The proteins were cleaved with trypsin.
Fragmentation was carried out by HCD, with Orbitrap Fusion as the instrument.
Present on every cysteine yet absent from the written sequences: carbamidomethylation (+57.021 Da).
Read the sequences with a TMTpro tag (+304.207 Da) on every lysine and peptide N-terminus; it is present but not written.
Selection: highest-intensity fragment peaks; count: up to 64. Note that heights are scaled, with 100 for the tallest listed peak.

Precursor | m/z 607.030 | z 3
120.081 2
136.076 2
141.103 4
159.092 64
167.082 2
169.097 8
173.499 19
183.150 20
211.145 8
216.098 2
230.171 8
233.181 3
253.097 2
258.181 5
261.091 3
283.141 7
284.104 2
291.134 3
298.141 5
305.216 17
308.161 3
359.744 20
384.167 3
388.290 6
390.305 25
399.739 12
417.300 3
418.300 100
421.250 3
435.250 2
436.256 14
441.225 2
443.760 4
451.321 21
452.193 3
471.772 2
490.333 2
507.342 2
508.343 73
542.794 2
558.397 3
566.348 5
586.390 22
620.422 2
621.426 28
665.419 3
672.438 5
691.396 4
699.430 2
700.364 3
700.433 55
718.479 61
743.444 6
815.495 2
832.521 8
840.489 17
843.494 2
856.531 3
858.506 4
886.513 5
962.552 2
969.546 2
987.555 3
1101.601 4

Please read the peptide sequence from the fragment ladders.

The precursor, m/z 607.030 with charge state 3+, has neutral mass 1818.068 Da.

Reading the y ions from the C-terminus, with water plus a proton (19.018) as the start:
y1 451.321: +432.303 = K(+304.21)
y2 508.343: +57.022 = G
y3 621.426: +113.083 = L/I
y4 718.479: +97.053 = P
y5 832.521: +114.042 = N
Delta mass, final y ion to intact peptide (MH+): 986.55 = an unassigned stretch

From the N-terminus, the b series, with one proton (1.007) as its origin:
b1 418.300: +417.293 = L/I with the terminal +304.21
b3 586.390: +168.090 = possibly A + P
b4 700.433: +114.043 = N
b5 886.513: +186.080 = W
b6 987.555: +101.042 = T
b7 1101.601: +114.046 = N

Sequence with mass gaps: L{168.090}NWTNPLGK. L = Leu or Ile.

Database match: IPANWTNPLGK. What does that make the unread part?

- PA: calculated 168.090, observed 168.090
Calculated mass 1818.065 Da; observed 1818.068 Da.

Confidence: 99%
Fragment matches:
451.321	y1
508.343	y2
621.426	y3
718.479	y4
359.744	y4(2+)
832.521	y5
418.300	b1
586.390	b3
700.433	b4
886.513	b5
987.555	b6
1101.601	b7
490.333	y2-18
815.495	y5-17
969.546	b6-18
390.305	a1
558.397	a3
672.438	a4
141.103	internal PA-28
169.097	internal PA
183.150	internal PL-28
211.145	internal PL
216.098	internal TN
283.141	internal PAN
159.092	W immonium
305.216	tag ion
Another precursor seems to contribute: MPPLIPAEVDK (3+, m/z 606.70): y2 566.348, y3 665.419, b4 743.444, b5 856.531, y6 962.552